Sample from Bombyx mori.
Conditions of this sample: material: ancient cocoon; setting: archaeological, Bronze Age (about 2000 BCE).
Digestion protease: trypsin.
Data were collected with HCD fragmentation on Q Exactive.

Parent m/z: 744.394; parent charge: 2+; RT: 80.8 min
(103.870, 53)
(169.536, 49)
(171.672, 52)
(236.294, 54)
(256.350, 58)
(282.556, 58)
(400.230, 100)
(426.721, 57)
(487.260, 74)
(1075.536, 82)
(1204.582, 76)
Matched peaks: 400.230: y4, 1075.536: y10, 1204.582: y11, 487.260: y5
Sequence: GLLEDVFNLSPAGR
Estimated probability: 0.90
Calculated monoisotopic mass: 1486.7780 Da; Matched intensity: 47%; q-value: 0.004; Neutral mass: 1486.773 Da; Residues the ladder does not order: G1-L3, D5-L9, P11-R14